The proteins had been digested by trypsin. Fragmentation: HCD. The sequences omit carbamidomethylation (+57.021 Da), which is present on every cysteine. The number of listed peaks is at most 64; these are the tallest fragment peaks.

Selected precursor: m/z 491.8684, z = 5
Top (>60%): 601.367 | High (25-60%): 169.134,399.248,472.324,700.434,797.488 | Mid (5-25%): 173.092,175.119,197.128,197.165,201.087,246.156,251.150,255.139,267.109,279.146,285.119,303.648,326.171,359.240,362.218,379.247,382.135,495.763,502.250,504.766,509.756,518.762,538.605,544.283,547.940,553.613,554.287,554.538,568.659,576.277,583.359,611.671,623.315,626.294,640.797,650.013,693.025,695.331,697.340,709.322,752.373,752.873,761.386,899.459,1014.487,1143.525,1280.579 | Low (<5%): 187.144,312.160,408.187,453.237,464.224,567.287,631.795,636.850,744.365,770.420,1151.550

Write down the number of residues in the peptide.
It contains 21 residues.

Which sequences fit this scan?
  KIHEN[Deamidated]EKRLEAGDHPVELLAR [98%]

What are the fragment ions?
int(PV-CO)	169.13
int(EA-CO)	173.09
y(1)	175.12
int(PV)	197.13
int(EA)	201.09
y(2)	246.16
int(IH)	251.15
int(HE)	267.11
b(5)-NH3 2+	303.65
b(5) 2+	312.16
int(PVE)	326.17
y(3)	359.24
b(3)-NH3	362.22
b(3)	379.25
int(HEN[Deamidated])	382.14
y(7) 2+	399.25
y(4)	472.32
b(14) 3+	553.61
y(15) 3+	568.66
y(5)-H2O	583.36
y(5)	601.37
y(16) 3+	611.67
b(5)	623.32
y(17) 3+	650.01
y(18) 3+	693.03
y(6)	700.43
b(13)-NH3 2+	752.87
b(13) 2+	761.39
y(7)	797.49

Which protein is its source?
SPARC (SPARC, P09486), residues 198 to 218.

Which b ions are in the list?
b3, b5, b13 and b14.

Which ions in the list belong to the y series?
y1, y2, y3, y4, y5, y6, y7, y15, y16, y17 and y18.

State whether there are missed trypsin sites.
3 missed: after K1, K7 and R8.